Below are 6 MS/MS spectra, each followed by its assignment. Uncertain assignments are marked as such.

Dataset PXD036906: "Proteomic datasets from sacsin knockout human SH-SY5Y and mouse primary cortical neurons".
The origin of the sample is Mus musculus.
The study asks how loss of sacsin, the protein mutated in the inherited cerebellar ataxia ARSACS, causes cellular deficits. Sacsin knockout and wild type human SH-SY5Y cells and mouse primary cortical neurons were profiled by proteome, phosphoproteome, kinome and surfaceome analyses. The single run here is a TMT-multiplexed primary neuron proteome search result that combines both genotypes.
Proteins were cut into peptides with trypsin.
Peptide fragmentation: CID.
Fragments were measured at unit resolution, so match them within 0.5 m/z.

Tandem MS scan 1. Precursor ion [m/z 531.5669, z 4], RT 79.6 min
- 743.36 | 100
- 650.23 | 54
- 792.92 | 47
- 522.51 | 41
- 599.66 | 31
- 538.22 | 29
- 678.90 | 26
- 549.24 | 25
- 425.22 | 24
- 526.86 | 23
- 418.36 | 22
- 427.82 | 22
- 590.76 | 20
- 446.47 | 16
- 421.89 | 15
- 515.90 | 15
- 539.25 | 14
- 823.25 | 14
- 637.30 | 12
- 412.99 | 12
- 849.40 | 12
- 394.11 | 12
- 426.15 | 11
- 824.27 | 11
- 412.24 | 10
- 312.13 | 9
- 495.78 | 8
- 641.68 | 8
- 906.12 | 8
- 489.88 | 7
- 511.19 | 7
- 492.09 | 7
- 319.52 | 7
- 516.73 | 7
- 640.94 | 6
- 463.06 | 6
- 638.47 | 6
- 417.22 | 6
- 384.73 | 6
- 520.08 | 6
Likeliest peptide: [+229.1629]-RDLIALAN[+0.9840]TTGEVLLHR as its M+1 isotope
Probability: 65%
Other candidates: [+229.1629]-RDLIALANTTGEVLLHR as its M+2 isotope (25%)
Peak identities for the leading candidate: 312.13 [y(2)], 412.24 [y(7)++], 425.22 [y(3)], 463.06 [y(8)++], 526.86 [precursor-H2O++++], 538.22 [y(4)], 539.25 [y(4) isotope], 549.24 [b(8)++], 590.76 [b(9)-H2O++], 599.66 [b(9)++], 637.30 [y(5)], 638.47 [y(5) isotope], 650.23 [b(10)++ or b(16)+++], 678.90 [b(11)++], 743.36 [b(12)++], 792.92 [b(13)++], 823.25 [y(7)], 849.40 [b(14)++], 906.12 [b(15)++]

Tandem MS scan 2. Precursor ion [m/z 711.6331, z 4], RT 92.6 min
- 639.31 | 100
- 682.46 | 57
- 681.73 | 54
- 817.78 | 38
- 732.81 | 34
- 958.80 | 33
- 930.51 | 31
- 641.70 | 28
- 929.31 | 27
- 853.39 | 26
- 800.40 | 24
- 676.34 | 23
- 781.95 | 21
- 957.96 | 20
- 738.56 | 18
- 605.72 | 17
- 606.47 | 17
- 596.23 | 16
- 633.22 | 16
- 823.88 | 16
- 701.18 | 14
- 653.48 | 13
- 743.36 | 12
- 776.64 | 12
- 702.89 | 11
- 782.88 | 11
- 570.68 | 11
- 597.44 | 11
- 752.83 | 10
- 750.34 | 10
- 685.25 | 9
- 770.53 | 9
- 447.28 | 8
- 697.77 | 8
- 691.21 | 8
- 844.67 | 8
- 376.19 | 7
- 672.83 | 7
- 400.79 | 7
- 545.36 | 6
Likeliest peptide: [+229.1629]-GPLVFGEPIAASLGTDGTHYWS[-18.0106]K[+229.1629]
Probability: 40%
Other candidates: [+229.1629]-GPLVFGEPIAASLGTDGT[-18.0106]HYWSK[+229.1629] (35%); [+229.1629]-GPLVFGEPIAASLGTD[-18.0106]GTHYWSK[+229.1629] (5%); [+229.1629]-GPLVFGEPIAASLGT[-18.0106]DGTHYWSK[+229.1629] (5%)
Peak identities for the leading candidate: 376.19 [y(1)], 400.79 [b(6)++], 596.23 [b(4)], 639.31 [y(16)+++], 641.70 [b(11)++], 653.48 [y(9)++], 681.73 [y(10)++], 685.25 [b(12)++], 701.18 [y(18)+++], 738.56 [y(11)++], 743.36 [b(5)], 781.95 [y(12)++], 800.40 [b(6)], 817.78 [y(13)++], 853.39 [y(14)++ or y(22)+++], 929.31 [b(7)], 957.96 [y(16)++]

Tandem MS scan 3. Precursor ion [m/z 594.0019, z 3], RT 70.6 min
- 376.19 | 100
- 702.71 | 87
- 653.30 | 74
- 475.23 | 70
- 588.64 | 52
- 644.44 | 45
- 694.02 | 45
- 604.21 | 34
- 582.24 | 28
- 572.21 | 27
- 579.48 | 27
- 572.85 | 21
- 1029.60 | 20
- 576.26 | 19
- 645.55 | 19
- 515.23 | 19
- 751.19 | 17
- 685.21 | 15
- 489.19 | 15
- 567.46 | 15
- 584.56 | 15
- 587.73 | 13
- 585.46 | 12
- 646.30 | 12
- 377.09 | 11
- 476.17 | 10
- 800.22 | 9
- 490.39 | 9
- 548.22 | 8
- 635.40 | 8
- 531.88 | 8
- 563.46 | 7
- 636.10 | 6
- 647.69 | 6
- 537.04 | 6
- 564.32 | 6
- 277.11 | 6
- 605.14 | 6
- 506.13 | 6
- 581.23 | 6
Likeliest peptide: [+229.1629]-TLQLDNN[+0.9840]FEVK[+229.1629]
Probability: 50%
Other candidates: [+229.1629]-TLQLDN[+0.9840]NFEVK[+229.1629] (50%)
Peak identities for the leading candidate: 376.19 [y(1)], 377.09 [y(1) isotope], 475.23 [y(2)], 476.17 [y(2) isotope], 506.13 [b(7)-H2O++], 515.23 [b(7)++], 548.22 [y(7)++], 572.21 [b(3)], 588.64 [b(8)++], 604.21 [y(3)], 605.14 [y(3) isotope], 644.44 [b(9)-H2O++], 653.30 [b(9)++], 685.21 [b(4)], 694.02 [b(10)-H2O++], 702.71 [b(10)++], 751.19 [y(4)], 800.22 [b(5)], 1029.60 [b(7)]

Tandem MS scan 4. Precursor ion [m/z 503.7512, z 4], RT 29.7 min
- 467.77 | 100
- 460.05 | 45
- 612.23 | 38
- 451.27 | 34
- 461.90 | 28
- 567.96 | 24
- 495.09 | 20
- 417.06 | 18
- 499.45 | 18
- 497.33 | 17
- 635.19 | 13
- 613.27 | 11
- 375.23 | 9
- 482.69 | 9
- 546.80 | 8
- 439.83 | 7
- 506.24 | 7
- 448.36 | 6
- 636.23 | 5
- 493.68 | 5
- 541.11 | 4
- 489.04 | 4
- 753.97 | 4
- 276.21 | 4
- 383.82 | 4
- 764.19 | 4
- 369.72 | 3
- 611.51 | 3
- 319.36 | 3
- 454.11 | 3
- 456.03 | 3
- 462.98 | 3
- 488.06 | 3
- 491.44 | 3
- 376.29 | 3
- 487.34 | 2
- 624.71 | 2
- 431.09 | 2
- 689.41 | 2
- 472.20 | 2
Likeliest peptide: [+229.1629]-APVDNRDHNEEMVTR
Probability: 99%
PTMs: a TMT 6/10/11-plex tag on the N-terminus | Chemical formula: C79[13C]4H135N26[15N]O29S
Peak identities: 276.21 [y(2)], 375.23 [y(3)], 376.29 [y(3) isotope], 417.06 [b(9)+++], 439.83 [y(7)++], 460.05 [b(10)+++], 467.77 [y(11)+++], 497.33 [b(3)], 506.24 [y(4)], 546.80 [b(12)+++], 567.96 [b(8)++], 612.23 [b(4)], 613.27 [b(4) isotope], 689.41 [b(10)++], 753.97 [b(11)++]

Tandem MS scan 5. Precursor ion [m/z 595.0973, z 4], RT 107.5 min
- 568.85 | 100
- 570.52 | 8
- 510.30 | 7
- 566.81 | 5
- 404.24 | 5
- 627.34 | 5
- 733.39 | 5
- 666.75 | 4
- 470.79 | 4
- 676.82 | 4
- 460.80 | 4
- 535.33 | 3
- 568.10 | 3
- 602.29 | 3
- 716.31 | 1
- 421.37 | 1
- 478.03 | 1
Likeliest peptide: [+229.1629]-QIQELVEAIVLPMNH[+57.0215]K[+229.1629]
Probability: 30%
Other candidates: [+229.1629]-QIQELVEAIVLPM[+57.0215]NHK[+229.1629] (10%)
Peak identities for the leading candidate: 570.52 [y(2)], 627.34 [b(9)++]

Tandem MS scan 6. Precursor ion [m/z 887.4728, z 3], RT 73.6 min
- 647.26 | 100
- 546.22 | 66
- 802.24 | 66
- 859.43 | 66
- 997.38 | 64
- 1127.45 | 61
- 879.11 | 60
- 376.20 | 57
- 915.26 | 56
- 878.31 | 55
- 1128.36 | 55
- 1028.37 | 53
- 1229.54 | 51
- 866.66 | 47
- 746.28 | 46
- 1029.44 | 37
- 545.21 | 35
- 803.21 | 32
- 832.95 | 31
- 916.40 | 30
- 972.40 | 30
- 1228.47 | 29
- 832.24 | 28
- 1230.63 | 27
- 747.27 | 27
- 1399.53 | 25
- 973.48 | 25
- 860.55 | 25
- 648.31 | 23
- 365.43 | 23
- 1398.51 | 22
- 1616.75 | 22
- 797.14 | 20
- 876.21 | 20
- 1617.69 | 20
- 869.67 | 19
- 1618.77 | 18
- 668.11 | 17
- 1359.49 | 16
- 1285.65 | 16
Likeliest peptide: [+229.1629]-R[+0.9840]VENAYILTC[+57.0215]NVSLEYEK[+229.1629]
Probability: 20%
Other candidates: [+229.1629]-RVEN[+0.9840]AYILTC[+57.0215]NVSLEYEK[+229.1629] (10%)
Peak identities for the leading candidate: 365.43 [b(4)++], 376.20 [y(1)], 668.11 [y(3)], 797.14 [y(4)], 832.24 [b(12)++], 876.21 [b(13)++], 997.38 [y(6) or b(15)++]